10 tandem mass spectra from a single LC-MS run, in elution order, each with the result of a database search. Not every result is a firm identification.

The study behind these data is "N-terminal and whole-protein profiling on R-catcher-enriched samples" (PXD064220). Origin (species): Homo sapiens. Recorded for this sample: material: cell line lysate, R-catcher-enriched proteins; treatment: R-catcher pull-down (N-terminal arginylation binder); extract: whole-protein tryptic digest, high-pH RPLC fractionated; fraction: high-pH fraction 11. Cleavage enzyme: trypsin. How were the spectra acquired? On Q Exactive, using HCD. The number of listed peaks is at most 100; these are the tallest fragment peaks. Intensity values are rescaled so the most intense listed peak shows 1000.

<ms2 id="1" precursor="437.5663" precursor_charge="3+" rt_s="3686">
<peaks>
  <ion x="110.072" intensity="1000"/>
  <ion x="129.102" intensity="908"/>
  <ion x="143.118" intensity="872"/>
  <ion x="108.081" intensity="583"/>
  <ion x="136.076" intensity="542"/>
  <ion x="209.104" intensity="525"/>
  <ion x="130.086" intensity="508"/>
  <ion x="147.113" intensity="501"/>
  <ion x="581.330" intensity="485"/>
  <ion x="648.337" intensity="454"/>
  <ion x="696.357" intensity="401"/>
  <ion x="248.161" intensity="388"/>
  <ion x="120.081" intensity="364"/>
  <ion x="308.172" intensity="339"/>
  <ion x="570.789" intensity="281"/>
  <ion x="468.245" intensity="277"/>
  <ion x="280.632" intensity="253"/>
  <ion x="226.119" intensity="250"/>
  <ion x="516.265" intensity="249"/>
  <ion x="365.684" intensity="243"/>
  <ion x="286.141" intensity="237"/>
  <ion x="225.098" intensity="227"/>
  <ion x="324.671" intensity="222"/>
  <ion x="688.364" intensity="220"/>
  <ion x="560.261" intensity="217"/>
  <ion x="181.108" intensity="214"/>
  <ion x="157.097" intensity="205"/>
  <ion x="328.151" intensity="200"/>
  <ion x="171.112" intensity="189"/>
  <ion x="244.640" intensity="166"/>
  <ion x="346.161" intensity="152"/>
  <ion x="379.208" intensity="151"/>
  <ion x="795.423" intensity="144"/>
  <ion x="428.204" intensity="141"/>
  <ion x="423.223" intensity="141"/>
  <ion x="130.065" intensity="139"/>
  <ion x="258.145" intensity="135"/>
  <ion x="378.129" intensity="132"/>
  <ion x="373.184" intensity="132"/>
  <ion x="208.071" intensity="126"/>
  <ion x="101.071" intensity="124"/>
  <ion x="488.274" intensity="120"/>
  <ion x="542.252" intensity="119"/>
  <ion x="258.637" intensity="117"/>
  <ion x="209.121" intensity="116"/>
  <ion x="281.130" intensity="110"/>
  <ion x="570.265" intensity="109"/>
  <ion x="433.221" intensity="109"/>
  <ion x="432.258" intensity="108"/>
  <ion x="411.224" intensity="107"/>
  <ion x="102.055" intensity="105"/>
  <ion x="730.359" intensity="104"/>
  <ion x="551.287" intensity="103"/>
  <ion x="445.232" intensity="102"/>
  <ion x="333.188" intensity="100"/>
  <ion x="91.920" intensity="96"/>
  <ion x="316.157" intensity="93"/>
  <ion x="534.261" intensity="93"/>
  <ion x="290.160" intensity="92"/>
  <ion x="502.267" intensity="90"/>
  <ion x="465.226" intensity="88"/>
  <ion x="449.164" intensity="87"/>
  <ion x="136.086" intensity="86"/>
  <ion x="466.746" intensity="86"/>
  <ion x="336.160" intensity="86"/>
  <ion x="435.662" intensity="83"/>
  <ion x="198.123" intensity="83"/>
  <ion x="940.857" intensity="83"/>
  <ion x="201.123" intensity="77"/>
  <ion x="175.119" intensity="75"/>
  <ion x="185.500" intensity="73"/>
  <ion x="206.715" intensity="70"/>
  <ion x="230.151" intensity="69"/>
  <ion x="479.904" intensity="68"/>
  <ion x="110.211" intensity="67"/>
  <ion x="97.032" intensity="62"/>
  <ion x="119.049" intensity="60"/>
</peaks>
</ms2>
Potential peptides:
  AVHAHVN[Deamidated]LGYTK	very high
Fragment assignments:
110.072,immonium H
129.102,y1-H2O
130.086,y1-NH3
136.076,immonium Y
143.118,a2
147.113,y1
171.112,b2
181.108,HA-CO internal
209.104,HA internal
230.151,y2-H2O
248.161,y2
258.637,b5^2
286.141,N[Deamidated]LG internal
290.160,b3-H2O
308.172,b3
346.161,HAH internal
365.684,b7^2
379.208,b4
411.224,y3
445.232,VHAH internal
466.746,y8^2
468.245,y4
488.274,a5
502.267,y9^2
516.265,b5
570.789,y10^2
581.330,y5
696.357,y6
730.359,b7
795.423,y7

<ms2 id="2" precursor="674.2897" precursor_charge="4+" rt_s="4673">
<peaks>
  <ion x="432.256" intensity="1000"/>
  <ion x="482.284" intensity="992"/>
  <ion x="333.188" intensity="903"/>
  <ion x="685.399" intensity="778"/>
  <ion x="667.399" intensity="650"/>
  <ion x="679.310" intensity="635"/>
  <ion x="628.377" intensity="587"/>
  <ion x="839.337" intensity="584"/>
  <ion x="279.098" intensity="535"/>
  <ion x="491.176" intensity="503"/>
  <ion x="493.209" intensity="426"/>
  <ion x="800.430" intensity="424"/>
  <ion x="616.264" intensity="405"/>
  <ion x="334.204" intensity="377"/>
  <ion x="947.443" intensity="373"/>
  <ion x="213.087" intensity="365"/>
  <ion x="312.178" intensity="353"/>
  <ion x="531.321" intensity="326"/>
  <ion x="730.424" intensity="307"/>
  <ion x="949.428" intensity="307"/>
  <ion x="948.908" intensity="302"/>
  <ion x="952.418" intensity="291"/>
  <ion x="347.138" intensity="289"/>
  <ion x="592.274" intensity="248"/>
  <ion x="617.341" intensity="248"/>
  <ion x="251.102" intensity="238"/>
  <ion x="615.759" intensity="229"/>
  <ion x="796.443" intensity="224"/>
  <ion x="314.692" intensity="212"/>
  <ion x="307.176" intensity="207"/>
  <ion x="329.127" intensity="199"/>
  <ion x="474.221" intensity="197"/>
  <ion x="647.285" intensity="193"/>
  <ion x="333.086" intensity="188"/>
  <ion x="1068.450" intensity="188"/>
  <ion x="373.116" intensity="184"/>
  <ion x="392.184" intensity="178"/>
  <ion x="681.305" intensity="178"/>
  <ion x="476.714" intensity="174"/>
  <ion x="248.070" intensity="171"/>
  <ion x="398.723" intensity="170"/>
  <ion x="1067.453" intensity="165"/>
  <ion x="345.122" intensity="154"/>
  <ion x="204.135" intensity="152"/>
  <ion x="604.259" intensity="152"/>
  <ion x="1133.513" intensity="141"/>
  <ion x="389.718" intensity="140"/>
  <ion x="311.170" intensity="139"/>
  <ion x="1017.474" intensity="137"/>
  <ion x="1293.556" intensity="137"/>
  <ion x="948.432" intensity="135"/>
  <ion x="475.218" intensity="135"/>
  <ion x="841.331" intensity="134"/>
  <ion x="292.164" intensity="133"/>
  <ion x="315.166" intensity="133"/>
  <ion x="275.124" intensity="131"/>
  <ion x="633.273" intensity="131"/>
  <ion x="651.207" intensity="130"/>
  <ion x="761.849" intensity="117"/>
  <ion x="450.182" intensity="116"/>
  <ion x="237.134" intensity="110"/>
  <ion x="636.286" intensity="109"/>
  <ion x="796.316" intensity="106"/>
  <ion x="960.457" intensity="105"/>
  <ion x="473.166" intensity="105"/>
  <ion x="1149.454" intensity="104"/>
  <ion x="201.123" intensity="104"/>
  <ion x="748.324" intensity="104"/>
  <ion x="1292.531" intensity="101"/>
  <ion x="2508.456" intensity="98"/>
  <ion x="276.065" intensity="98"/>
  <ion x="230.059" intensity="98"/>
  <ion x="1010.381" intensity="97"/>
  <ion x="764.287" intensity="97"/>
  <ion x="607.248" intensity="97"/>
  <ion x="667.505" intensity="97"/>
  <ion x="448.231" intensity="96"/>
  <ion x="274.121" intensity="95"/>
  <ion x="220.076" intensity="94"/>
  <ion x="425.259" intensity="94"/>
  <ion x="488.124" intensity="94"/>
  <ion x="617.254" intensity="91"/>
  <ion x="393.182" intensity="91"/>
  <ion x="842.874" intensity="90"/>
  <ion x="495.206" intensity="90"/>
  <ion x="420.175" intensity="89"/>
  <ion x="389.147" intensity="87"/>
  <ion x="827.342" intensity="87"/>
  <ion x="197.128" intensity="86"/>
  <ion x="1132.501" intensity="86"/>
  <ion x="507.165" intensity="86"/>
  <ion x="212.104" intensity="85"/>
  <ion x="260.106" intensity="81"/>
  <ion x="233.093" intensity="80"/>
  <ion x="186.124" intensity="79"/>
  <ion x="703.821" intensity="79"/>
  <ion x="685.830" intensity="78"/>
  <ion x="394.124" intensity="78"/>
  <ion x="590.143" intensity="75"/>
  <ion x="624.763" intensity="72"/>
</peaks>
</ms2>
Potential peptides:
  YKC[Carbamidomethyl]SVC[Carbamidomethyl]PDYDLC[Carbamidomethyl]SVC[Trioxidation]EGKGLHR	high
Fragment assignments:
292.164,b2
312.178,y2
315.166,EGK internal
329.127,C[Carbamidomethyl]SV-H2O internal
334.204,y6^2
347.138,C[Carbamidomethyl]SV internal
373.116,C[Carbamidomethyl]PD internal
389.147,DLC[Carbamidomethyl] internal
389.718,y7-H2O^2
392.184,YDL internal
394.124,DYD internal
398.723,y7^2
425.259,y3
474.221,y8^2
482.284,y4
491.176,PDYD internal
507.165,C[Carbamidomethyl]SVC[Carbamidomethyl] internal
604.259,PDYDL internal
647.285,y11^2
667.399,y6
703.821,y12^2
748.324,y19^3
764.287,PDYDLC[Carbamidomethyl] internal
796.443,y7
842.874,y14^2
947.443,y8
948.908,y16^2
1293.556,y11

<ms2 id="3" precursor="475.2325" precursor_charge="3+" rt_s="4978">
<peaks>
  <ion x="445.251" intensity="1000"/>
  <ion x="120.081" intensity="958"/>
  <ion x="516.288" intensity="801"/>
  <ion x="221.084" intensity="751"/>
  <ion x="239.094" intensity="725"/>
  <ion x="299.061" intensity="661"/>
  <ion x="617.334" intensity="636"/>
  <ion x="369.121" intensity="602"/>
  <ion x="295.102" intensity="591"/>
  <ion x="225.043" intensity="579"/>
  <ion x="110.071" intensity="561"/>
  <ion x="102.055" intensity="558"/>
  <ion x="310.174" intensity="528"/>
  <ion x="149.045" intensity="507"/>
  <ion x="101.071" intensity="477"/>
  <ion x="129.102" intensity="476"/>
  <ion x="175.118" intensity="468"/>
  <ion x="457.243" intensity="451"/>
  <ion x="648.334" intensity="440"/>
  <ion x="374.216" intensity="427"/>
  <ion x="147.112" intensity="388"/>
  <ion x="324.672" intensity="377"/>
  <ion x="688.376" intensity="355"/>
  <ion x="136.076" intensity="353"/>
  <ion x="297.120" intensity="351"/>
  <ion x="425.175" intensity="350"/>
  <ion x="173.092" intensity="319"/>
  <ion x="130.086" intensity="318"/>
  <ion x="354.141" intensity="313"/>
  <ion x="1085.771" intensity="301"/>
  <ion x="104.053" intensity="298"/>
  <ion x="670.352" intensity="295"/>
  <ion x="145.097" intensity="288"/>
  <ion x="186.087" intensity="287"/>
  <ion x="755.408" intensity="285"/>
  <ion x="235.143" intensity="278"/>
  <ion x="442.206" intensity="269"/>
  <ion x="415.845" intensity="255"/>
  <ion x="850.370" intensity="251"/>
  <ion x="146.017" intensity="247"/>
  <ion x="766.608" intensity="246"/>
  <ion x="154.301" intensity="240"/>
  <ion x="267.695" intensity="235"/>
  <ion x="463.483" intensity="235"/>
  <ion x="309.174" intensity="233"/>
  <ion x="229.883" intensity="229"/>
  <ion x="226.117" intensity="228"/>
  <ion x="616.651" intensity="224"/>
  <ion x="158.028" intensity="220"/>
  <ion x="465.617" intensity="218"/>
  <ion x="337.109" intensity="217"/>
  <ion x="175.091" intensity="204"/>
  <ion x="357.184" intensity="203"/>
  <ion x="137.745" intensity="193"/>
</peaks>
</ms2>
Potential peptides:
  QFAMDAAATAAAQR isolated at M+1	high
Fragment assignments:
101.071,a1
104.053,immonium M
120.081,immonium F
175.118,y1
309.174,y6^2
357.184,y3-NH3
374.216,y3
445.251,y4
516.288,y5
617.334,y6
670.352,y7-H2O
688.376,y7

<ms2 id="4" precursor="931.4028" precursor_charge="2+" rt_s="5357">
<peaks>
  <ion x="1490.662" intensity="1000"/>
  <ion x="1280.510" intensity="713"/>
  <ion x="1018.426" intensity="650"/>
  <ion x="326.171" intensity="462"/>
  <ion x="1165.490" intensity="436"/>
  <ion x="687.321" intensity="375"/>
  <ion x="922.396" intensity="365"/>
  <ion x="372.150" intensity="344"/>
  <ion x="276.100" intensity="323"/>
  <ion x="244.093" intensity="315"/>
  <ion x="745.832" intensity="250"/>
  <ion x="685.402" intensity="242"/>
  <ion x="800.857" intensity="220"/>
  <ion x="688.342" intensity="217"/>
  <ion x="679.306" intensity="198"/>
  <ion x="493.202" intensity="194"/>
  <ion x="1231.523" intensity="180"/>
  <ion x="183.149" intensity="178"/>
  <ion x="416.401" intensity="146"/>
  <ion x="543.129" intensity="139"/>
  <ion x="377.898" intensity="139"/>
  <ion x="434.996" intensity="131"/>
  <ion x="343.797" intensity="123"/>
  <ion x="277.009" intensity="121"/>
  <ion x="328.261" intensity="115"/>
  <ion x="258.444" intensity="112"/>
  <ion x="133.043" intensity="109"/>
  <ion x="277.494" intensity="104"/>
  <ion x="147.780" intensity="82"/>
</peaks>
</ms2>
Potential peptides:
  QDQPIDFSEDARPSPC[Carbamidomethyl]	high
Fragment assignments:
133.043,immonium C(cam)
244.093,b2
276.100,y2
326.171,PID internal
372.150,b3
679.306,b6-H2O
687.321,y6
745.832,y13^2
800.857,y14-H2O^2
922.396,p-H2O^2
1018.426,y9
1165.490,y10
1280.510,y11
1490.662,y13

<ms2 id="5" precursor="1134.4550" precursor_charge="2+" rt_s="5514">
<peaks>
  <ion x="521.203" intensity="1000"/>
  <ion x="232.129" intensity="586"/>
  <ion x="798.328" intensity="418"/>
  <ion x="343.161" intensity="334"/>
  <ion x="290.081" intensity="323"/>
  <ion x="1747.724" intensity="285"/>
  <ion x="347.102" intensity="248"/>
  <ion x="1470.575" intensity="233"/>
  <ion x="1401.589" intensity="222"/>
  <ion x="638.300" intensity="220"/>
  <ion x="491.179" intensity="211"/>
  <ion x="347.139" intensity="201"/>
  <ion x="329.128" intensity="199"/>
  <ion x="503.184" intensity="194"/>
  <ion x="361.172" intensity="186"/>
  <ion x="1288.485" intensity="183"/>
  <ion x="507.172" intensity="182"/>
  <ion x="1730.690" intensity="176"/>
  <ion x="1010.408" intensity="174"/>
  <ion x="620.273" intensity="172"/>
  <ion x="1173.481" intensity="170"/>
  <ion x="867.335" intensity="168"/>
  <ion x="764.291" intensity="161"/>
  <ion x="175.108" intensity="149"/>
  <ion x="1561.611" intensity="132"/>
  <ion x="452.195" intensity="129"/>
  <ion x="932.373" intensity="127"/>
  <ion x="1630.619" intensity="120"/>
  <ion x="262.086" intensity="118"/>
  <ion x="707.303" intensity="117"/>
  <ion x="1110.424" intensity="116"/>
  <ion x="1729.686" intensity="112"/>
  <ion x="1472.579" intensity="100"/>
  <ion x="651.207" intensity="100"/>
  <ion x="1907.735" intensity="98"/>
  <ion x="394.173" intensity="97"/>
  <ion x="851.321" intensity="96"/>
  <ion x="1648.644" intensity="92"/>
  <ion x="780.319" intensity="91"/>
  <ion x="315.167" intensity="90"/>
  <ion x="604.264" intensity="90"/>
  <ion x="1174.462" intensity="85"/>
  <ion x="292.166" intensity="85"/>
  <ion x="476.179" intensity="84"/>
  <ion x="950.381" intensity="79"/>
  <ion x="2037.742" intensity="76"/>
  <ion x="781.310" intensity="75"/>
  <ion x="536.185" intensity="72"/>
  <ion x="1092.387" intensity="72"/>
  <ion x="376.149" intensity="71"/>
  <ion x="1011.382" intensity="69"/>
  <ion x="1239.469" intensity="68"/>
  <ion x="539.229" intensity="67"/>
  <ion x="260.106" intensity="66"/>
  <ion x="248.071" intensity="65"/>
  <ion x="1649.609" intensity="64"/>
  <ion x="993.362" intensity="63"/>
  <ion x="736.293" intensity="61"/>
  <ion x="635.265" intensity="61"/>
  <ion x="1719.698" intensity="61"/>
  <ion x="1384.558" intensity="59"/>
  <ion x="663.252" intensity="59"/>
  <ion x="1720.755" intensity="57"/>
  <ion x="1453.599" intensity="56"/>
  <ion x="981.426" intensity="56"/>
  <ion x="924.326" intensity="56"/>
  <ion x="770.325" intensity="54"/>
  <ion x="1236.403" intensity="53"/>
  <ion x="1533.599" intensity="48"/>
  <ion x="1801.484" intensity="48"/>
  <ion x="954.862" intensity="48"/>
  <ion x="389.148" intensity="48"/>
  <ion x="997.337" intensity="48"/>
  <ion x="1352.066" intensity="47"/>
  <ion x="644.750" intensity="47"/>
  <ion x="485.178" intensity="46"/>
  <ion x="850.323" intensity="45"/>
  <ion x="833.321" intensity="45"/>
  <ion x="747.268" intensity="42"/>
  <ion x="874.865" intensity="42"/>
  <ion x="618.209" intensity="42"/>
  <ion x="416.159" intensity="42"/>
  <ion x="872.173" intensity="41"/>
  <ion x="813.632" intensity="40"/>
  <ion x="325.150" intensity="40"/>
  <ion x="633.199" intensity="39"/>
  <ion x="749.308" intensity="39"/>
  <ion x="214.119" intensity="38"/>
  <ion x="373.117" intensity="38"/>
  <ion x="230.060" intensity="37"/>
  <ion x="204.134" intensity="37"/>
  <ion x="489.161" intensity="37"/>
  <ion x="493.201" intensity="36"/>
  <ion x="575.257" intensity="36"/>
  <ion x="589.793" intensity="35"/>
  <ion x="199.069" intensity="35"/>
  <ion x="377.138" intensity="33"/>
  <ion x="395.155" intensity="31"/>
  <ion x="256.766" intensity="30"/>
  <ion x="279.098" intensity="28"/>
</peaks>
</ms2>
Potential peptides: none found

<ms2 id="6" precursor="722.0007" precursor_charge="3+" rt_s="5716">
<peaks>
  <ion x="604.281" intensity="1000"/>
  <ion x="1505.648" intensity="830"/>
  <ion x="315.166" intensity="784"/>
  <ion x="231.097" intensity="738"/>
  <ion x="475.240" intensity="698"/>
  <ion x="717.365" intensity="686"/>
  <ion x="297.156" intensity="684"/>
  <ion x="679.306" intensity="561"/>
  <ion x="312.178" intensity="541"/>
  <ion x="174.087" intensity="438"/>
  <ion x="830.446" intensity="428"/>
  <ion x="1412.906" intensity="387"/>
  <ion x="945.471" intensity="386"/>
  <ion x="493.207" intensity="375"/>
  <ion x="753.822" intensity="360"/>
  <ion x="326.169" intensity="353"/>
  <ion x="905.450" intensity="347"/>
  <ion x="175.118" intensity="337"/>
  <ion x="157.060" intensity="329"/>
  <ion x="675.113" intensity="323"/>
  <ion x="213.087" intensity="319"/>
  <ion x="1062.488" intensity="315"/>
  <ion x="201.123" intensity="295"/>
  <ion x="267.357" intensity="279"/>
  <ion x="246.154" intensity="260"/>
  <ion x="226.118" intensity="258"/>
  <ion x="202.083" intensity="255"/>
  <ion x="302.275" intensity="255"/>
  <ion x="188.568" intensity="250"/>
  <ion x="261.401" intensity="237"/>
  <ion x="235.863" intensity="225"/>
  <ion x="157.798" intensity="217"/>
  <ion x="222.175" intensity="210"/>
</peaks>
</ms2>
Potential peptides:
  NSITEISDNEDDLLEYHR isolated at M+1	very high
Fragment assignments:
174.087,a2
175.118,y1
201.123,SI internal
202.083,b2
213.087,TE-H2O internal
231.097,TE internal
297.156,b3-H2O
312.178,y2
315.166,b3
475.240,y3
604.281,y4
717.365,y5
830.446,y6
945.471,y7
1505.648,y12

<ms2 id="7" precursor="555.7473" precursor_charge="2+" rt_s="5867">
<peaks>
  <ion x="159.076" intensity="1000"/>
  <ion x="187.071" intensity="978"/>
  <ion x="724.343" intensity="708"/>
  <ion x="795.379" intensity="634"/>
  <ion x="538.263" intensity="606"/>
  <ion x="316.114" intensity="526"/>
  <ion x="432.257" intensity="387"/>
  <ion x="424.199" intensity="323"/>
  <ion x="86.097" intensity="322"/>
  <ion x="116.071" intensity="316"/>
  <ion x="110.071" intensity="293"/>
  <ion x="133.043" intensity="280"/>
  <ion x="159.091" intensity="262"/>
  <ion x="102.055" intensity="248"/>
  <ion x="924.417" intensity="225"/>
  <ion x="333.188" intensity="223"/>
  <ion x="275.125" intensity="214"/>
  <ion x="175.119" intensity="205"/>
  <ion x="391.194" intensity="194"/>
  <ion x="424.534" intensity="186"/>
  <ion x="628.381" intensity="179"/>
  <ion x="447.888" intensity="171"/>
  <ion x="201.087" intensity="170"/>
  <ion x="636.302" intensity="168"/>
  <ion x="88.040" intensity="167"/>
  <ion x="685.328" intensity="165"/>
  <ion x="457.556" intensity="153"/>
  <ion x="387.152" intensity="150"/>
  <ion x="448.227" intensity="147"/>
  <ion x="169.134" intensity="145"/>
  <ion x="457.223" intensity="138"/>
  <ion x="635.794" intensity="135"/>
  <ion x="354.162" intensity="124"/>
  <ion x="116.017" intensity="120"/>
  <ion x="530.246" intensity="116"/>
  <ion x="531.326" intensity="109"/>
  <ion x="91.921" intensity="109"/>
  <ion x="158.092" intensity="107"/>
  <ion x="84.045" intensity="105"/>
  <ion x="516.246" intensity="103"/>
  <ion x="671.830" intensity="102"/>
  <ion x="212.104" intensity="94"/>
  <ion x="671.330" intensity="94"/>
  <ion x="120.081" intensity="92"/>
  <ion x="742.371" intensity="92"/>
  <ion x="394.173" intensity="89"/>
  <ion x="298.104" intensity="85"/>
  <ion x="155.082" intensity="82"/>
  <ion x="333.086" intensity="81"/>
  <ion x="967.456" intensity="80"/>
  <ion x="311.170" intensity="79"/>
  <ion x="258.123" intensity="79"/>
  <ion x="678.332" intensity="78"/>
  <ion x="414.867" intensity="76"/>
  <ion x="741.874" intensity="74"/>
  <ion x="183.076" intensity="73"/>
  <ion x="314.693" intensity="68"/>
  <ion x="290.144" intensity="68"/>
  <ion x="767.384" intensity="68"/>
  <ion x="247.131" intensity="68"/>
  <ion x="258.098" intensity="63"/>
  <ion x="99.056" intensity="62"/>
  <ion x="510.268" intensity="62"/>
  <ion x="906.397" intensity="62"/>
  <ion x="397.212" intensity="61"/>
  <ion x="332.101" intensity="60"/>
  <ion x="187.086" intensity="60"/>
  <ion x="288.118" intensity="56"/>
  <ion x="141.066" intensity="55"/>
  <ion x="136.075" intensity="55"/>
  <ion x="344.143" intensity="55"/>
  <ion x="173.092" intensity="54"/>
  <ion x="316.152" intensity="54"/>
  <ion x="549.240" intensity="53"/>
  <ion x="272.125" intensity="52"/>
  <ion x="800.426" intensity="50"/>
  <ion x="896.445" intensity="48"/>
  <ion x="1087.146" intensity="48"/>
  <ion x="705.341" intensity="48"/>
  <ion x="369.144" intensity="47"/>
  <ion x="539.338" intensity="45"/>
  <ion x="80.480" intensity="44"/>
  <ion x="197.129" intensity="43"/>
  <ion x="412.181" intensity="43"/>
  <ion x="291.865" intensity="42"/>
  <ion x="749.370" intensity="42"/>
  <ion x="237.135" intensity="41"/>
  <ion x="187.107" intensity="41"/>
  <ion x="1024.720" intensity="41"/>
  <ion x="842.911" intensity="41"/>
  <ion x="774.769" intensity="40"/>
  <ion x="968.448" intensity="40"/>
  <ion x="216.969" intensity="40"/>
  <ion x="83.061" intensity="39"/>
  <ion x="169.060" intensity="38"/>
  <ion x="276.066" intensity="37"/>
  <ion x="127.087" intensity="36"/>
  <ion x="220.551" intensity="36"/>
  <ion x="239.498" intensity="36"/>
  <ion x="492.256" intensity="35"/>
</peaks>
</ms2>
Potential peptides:
  DAEAWFTS[Formyl]R	moderate
  DAEAWFT[Formyl]SR	very low
Same sequence; the site is what is uncertain.
Fragment assignments, taking the likeliest candidate:
84.045,immonium E-H2O
88.040,a1
102.055,immonium E
120.081,immonium F
158.092,y1-NH3
159.076,a2
159.091,immonium W
169.060,b2-H2O
173.092,AE-CO internal
175.119,y1
183.076,AE-H2O internal
187.071,b2
201.087,AE internal
258.123,AW internal
272.125,AEA internal
288.118,a3
290.144,y2
298.104,b3-H2O
316.114,b3
354.162,y5-NH3^2
369.144,b4-H2O
387.152,b4
391.194,y3
538.263,y4
724.343,y5
795.379,y6
924.417,y7

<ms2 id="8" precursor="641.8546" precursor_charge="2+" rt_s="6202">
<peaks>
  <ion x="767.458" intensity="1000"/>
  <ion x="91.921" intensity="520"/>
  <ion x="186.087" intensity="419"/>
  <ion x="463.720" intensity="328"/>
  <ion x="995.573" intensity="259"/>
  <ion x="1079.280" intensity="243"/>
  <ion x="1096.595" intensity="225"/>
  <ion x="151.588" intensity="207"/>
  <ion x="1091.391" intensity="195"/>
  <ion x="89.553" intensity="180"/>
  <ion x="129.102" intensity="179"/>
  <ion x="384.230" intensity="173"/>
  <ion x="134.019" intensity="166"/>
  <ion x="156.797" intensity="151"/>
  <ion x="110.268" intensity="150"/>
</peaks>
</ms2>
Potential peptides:
  GQTDLPPWVLR isolated at M+1	moderate
Fragment assignments:
186.087,b2
384.230,y6^2
767.458,y6
995.573,y8
1096.595,y9

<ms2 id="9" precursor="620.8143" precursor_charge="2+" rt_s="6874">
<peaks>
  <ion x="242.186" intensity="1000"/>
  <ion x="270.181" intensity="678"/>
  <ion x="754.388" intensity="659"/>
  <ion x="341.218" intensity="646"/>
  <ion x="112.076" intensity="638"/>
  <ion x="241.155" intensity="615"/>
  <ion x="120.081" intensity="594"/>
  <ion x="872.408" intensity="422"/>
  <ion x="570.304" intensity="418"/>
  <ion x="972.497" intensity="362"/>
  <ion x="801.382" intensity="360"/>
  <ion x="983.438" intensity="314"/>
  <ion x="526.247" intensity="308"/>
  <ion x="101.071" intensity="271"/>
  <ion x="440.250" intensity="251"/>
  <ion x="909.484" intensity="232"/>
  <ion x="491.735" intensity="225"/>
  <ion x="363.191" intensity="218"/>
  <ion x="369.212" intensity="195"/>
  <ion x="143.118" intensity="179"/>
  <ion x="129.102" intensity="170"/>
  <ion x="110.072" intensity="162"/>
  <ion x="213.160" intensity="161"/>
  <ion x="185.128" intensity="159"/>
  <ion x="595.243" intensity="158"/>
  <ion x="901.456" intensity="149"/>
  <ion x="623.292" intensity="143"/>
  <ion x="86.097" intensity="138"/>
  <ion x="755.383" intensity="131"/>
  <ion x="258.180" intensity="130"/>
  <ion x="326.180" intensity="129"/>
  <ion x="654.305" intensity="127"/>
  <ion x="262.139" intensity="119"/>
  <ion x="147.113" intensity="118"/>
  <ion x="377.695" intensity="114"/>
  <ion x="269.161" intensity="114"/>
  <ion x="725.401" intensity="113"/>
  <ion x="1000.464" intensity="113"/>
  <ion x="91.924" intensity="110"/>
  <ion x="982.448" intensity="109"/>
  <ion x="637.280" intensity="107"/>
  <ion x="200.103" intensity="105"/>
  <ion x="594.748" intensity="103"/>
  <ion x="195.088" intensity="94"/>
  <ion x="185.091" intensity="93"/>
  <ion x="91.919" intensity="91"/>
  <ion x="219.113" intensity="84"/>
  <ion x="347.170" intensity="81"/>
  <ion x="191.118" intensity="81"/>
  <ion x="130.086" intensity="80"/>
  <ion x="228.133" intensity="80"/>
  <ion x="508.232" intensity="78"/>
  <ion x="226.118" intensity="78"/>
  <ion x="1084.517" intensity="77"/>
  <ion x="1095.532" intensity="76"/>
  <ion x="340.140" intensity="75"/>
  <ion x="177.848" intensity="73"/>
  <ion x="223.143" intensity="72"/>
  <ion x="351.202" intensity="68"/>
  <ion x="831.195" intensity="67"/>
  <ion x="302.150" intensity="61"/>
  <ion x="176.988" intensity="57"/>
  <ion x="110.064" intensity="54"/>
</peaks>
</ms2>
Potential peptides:
  [Formyl]-LVQAFQYTDK	high
Fragment assignments:
86.097,immonium L/I
101.071,immonium Q
120.081,immonium F
129.102,y1-H2O
130.086,y1-NH3
147.113,y1
191.118,AF-CO internal
200.103,QA internal
213.160,a2
219.113,AF internal
223.143,b2-H2O
228.133,VQ internal
241.155,b2
262.139,y2
341.218,a3
347.170,QAF internal
351.202,b3-H2O
363.191,y3
369.212,b3
440.250,b4
491.735,y8-H2O^2
508.232,y4-H2O
526.247,y4
637.280,y5-NH3
654.305,y5
801.382,y6
872.408,y7
982.448,y8-H2O
983.438,y8-NH3
1000.464,y8

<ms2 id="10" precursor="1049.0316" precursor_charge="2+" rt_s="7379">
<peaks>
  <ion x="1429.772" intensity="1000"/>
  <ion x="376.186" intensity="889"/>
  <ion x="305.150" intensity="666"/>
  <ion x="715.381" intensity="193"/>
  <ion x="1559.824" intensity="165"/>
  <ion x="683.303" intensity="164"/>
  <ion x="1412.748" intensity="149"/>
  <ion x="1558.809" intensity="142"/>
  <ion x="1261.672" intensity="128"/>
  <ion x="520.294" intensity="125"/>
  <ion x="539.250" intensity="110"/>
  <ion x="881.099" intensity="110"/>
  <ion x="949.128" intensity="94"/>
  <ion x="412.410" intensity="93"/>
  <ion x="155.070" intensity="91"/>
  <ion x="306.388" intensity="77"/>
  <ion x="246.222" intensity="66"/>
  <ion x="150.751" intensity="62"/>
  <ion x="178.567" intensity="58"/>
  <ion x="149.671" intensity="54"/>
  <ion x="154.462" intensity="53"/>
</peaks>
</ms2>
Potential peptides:
  [Formyl]-LYAYEPADTALLLDNMKK	low
Fragment assignments:
305.150,b2
376.186,b3
520.294,y4
539.250,b4
715.381,y13^2
1261.672,y11
1412.748,y13-NH3
1429.772,y13
1558.809,y14
1559.824,y14 13C